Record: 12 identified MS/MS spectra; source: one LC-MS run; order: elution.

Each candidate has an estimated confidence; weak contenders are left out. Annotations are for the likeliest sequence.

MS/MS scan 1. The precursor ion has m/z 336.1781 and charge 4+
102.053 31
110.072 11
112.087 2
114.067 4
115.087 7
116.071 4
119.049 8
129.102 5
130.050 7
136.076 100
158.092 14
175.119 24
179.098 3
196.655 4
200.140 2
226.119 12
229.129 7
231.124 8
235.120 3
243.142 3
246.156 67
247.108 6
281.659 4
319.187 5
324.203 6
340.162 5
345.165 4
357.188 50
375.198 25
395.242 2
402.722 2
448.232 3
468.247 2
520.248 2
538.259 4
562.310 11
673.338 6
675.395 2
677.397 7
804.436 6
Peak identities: y1 175.119; y2 246.156; y3 375.198; y4 538.259; b2 200.140; b5 562.310; b5^2 281.659; b6 675.395; b7 804.436; b7^2 402.722; y1-NH3 158.092; y2-NH3 229.129; y3-H2O 357.188; y3-H2O^2 179.098; y4-H2O 520.248; b3-H2O 319.187; internal PQ 226.119; internal HP 235.120; internal PQLE 468.247; imm H 110.072; imm R-NH3 112.087; imm Y 136.076
Candidates:
1. AKHPQLEYEAR | secure, 99%
Mods: none
Share of listed intensity explained: 75%
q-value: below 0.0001
Protein match: non-specific serine/threonine protein kinase (SMACR_01363, A0A8S8ZYD9)
Residues: 47-57

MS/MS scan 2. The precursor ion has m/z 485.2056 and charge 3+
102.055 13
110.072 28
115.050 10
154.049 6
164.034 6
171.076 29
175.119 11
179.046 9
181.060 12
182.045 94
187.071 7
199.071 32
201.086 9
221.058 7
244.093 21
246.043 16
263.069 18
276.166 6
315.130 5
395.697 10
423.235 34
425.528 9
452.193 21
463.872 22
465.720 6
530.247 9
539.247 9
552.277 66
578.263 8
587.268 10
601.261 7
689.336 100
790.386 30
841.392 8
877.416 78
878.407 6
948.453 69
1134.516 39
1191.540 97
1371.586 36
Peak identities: y1 175.119; y2 276.166; y3 423.235; y4 552.277; y5 689.336; y6 790.386; y6^2 395.697; y7 877.416; y8 948.453; y9^2 539.247; y10 1134.516; y11 1191.540; b2 263.069; y8-H2O^2 465.720; y9-H2O^2 530.247; y11-H2O^2 587.268; b2-CH4SO 199.071; precursor-CH4SO^3 463.872; internal GG 115.050; internal GE 187.071; internal EA 201.086; internal GGE 244.093; internal GGEA 315.130; imm E 102.055; imm H 110.072
Candidates:
1. DM(+15.99)GGEASTHEFTR | secure, 99%
Mods: oxidation on M2
Share of listed intensity explained: 73%
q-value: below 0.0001
Protein match: Isocitrate dehydrogenase [NAD] subunit 1, mitochondrial (SMACR_01458, A0A8S8ZN47)
Residues: 363-375

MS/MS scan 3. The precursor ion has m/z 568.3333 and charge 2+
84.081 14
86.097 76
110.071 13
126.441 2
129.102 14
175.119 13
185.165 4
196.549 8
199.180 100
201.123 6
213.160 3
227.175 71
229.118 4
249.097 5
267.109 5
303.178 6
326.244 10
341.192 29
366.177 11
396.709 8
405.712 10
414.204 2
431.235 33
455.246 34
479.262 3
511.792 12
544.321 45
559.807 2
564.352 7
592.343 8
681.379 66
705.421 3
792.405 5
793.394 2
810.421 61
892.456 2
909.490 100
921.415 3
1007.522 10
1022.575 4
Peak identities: y1 175.119; y2 303.178; y3 431.235; y4 544.321; y5 681.379; y5^2 341.192; y6 810.421; y6^2 405.712; y7 909.490; y7^2 455.246; y8 1022.575; y8^2 511.792; b2 227.175; b3 326.244; b5 592.343; y3-NH3 414.204; y6-H2O 792.405; y6-NH3 793.394; y6-H2O^2 396.709; y7-NH3 892.456; a2 199.180; a5 564.352; internal IV-CO 185.165; internal VE-CO 201.123; internal IV 213.160; internal VE 229.118; internal EH-H2O 249.097; internal EH 267.109; internal VEH 366.177; internal IVEH 479.262; imm L/I 86.097; imm H 110.071
Candidates:
1. LIVEHIQQR | secure, 99%
Mods: none
Share of listed intensity explained: 93%
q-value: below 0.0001
Protein match: 6-phosphofructo-2-kinase domain-containing protein (SMACR_02421, A0A8S8ZI60)
Residues: 323-331

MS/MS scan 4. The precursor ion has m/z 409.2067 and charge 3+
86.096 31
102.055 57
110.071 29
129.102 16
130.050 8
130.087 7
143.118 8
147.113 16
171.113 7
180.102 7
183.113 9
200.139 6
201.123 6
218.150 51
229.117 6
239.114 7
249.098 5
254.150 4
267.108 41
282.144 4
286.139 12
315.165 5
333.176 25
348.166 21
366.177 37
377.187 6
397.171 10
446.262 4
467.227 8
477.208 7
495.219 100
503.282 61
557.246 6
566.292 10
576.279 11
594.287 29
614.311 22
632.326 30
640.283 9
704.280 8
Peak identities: y1 147.113; y2 218.150; y3 333.176; y4 446.262; y5 503.282; y6 632.326; b2 267.108; b3 366.177; b4 495.219; b5 594.287; y1-H2O 129.102; y1-NH3 130.087; y2-H2O 200.139; y2-NH3 201.123; y3-H2O 315.165; y6-H2O 614.311; b2-H2O 249.098; b3-H2O 348.166; b4-H2O 477.208; b5-H2O 576.279; a2 239.114; a4 467.227; a5 566.292; internal GL-CO 143.118; internal GL 171.113; internal EV 229.117; internal VEG 286.139; imm L/I 86.096; imm E 102.055; imm H 110.071
Candidates:
1. HEVEVEGLDAK | secure, 99%
Mods: none
Share of listed intensity explained: 91%
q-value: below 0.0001
Protein match: Rieske domain-containing protein (SMACR_09295, A0A8S9A1D5)
Residues: 75-85

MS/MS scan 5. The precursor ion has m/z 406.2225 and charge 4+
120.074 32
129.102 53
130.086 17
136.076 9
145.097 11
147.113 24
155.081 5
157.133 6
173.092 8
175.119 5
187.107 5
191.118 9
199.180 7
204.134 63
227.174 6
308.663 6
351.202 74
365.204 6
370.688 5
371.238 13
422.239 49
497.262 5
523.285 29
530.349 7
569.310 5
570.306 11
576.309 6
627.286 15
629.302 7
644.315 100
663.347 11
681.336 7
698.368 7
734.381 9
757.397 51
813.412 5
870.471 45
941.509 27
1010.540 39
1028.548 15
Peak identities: y1 147.113; y2 204.134; y3 351.202; y4 422.239; y5 523.285; b6 644.315; b7 757.397; b8 870.471; b9 941.509; b10 1028.548; y1-H2O 129.102; y1-NH3 130.086; y2-NH3 187.107; y6-H2O 576.309; y7-H2O 663.347; y8-H2O 734.381; b6-NH3 627.286; b7-NH3^2 370.688; b10-H2O 1010.540; internal AT-CO 145.097; internal AT-H2O 155.081; internal AT 173.092; internal IL-CO 199.180; internal IL 227.174; imm Y 136.076
Candidates:
1. KGGYTHILASATAFGK | secure, 99%
Mods: none
Share of listed intensity explained: 84%
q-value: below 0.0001
Protein match: Probable electron transfer flavoprotein subunit alpha (SMACR_01843, A0A8S9A3W1)
Residues: 117-132

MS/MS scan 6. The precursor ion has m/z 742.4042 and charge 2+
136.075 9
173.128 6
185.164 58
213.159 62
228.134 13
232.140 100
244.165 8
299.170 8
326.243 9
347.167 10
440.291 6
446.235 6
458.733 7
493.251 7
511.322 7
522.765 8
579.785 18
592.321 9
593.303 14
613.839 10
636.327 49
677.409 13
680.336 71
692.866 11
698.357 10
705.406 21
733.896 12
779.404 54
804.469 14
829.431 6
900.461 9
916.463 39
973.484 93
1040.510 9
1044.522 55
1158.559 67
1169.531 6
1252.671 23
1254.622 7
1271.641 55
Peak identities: y2 232.140; y3 347.167; y4 446.235; y5 593.303; y6 680.336; y7 779.404; y8 916.463; y8^2 458.733; y9 973.484; y10 1044.522; y10^2 522.765; y11 1158.559; y11^2 579.785; y12 1271.641; y12^2 636.327; y13^2 692.866; b2 213.159; b3 326.243; b4 440.291; b5 511.322; b7 705.406; b8 804.469; b12 1252.671; y12-NH3 1254.622; a2 185.164; a7 677.409; precursor-NH3^2 733.896; internal LN 228.134; internal LNA 299.170
Candidates:
1. VILNAGHVSFVDGR | secure, 99%
Mods: none
Share of listed intensity explained: 91%
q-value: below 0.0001
Protein match: AB hydrolase-1 domain-containing protein (SMACR_04114, A0A8S8ZHP4)
Residues: 268-281

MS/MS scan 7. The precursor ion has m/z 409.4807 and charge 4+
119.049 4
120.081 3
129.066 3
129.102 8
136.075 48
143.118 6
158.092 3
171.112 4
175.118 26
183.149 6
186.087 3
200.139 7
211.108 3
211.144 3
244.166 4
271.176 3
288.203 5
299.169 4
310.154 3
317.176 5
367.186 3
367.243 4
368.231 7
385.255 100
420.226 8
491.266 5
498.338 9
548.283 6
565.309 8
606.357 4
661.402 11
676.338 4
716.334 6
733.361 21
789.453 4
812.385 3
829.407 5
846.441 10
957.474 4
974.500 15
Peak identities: y1 175.118; y2 288.203; y3 385.255; y4 498.338; y5 661.402; y6 789.453; b3 420.226; b4 491.266; b5 548.283; b6 676.338; b7 733.361; b7^2 367.186; b8 846.441; b9 974.500; y1-NH3 158.092; y2-NH3 271.176; y3-H2O 367.243; y3-NH3 368.231; b2-H2O^2 120.081; b7-NH3 716.334; b8-NH3 829.407; b9-NH3 957.474; internal AG 129.066; internal GL-CO 143.118; internal GL 171.112; internal LP-CO 183.149; internal GQ 186.087; internal LP 211.144; internal QGL 299.169; imm Y 136.075
Candidates:
1. KQYAGQGLQYLPLR | secure, 99%
Mods: none
Share of listed intensity explained: 87%
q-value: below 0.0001
Protein match: MGS-like domain-containing protein (SMACR_05730, A0A8S8ZBR0)
Residues: 193-206

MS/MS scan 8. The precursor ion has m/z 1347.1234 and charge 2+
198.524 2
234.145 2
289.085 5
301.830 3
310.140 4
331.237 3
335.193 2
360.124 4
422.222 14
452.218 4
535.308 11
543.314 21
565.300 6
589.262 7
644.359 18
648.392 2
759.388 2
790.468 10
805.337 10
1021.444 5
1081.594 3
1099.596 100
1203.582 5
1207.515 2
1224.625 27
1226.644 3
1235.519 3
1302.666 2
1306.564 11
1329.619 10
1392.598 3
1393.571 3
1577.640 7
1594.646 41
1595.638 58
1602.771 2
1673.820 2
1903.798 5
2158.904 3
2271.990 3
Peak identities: y2 234.145; y3 335.193; y4 422.222; y5 535.308; y6 648.392; y8 790.468; y11 1099.596; b2 289.085; b3 360.124; b10 1021.444; b12 1207.515; b14 1392.598; b16 1594.646; b19 1903.798; b22 2158.904; b23 2271.990; y11-H2O 1081.594; b16-NH3 1577.640; internal DPP 310.140; internal PPDAAI 565.300; b16 13C 1595.638
Candidates:
1. (+42.01)-MDAPTTGPAHADANSDPPDAAIISTSK | probable, 90%
Mods: acetylation on the N-terminus
Share of listed intensity explained: 68%
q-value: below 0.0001
Protein match: Uncharacterized protein (SMACR_00179, A0A8S9A734)
Residues: 1-27

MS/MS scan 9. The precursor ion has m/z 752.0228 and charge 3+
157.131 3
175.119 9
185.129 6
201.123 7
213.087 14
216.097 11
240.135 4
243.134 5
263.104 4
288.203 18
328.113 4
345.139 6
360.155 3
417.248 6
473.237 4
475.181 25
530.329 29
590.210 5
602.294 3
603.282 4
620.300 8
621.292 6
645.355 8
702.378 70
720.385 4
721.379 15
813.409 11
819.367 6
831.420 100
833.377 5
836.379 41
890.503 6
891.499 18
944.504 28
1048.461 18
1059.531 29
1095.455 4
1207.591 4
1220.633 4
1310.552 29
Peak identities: y1 175.119; y2 288.203; y3 417.248; y4 530.329; y5 645.355; y6 702.378; y7 831.420; y8 944.504; y9 1059.531; b2 216.097; b3 345.139; b4 473.237; b5 620.300; b7 836.379; b9 1048.461; b11 1310.552; y7-H2O 813.409; b3-NH3 328.113; b5-H2O 602.294; b5-NH3 603.282; internal DP 213.087; internal IE 243.134; internal DF 263.104; internal PDF 360.155; internal DPDF 475.181
Candidates:
1. TNEKFTDPDFDIEGDLEIR | secure, 99%
Mods: none
Share of listed intensity explained: 84%
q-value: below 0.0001
Protein match: Calpain catalytic domain-containing protein (SMACR_04079, A0A8S8ZMG9)
Residues: 89-107

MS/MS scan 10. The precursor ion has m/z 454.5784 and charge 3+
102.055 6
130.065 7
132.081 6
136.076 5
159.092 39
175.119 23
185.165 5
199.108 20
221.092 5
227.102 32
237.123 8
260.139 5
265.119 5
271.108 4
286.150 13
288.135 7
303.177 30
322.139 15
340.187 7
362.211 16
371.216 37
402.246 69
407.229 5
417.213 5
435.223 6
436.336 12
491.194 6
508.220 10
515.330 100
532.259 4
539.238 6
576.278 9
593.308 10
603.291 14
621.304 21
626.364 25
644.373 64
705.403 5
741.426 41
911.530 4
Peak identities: y1 175.119; y2 303.177; y3 402.246; y4 515.330; y5 644.373; y6 741.426; y6^2 371.216; y8 911.530; b2 288.135; b4 508.220; b5 621.304; y2-NH3 286.150; y5-H2O 626.364; y6-H2O^2 362.211; b5-H2O 603.291; a2 260.139; a5 593.308; internal PE-CO 199.108; internal YG 221.092; internal PE 227.102; internal TY-CO 237.123; internal TY 265.119; internal TYG 322.139; internal LPE 340.187; internal TYGL 435.223; imm E 102.055; imm Y 136.076; imm W 159.092
Candidates:
1. WTYGLPELVQR | secure, 99%
Mods: none
Share of listed intensity explained: 90%
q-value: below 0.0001
Protein match: N-acetyltransferase domain-containing protein (SMACR_01258, A0A8S8ZUM6)
Residues: 665-675

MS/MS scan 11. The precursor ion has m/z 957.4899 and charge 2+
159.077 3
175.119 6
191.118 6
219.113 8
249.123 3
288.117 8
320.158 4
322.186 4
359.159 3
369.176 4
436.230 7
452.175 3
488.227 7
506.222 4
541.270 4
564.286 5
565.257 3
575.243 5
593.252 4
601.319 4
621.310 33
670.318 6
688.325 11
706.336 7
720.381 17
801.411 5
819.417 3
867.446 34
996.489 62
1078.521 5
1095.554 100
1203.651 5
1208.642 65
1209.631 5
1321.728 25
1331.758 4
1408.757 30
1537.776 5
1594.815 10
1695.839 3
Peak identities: y1 175.119; y2 322.186; y3 436.230; y4 564.286; y5 621.310; y6 720.381; y7 867.446; y8 996.489; y9 1095.554; y10 1208.642; y11 1321.728; y12 1408.757; y13 1537.776; y14 1594.815; y15 1695.839; b2 219.113; b3 320.158; b5 506.222; b6 593.252; b7 706.336; b8 819.417; y9-NH3 1078.521; b6-H2O 575.243; b7-H2O 688.325; b8-H2O 801.411; a2 191.118; a6 565.257; internal TG 159.077; internal FT 249.123; internal TGE 288.117
Candidates:
1. AFTGESLIVEFVGQNFR | secure, 99%
Mods: none
Share of listed intensity explained: 91%
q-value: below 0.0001
Protein match: Uncharacterized protein (SMACR_02584, A0A8S8ZY91)
Residues: 44-60

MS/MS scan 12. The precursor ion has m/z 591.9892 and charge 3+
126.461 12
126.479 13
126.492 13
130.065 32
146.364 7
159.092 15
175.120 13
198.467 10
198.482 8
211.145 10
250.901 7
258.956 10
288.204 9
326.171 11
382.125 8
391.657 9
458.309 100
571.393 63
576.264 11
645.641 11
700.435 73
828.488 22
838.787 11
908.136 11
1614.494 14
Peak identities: y1 175.120; y2 288.204; y4 458.309; y5 571.393; y6 700.435; y7 828.488; b2 211.145; internal PID 326.171; internal PIDYS 576.264; imm W 159.092
Candidates:
1. IPIDYSWAQELGLIR | secure, 99%
Mods: none
Share of listed intensity explained: 65%
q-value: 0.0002
Protein match: ATP citrate synthase (acl1, A0A8S8ZNB4)
Residues: 381-395

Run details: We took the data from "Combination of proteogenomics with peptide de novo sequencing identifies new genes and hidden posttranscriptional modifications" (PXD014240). Sample organism: Sordaria macrospora. Sample conditions: strain: R19027 (wild type); genotype: wild type; genome: PRJNA391581; material: mycelium; time: 7 days; medium: BMM liquid medium; method: trypsin digestion, pH 8. The digest was prepared with trypsin.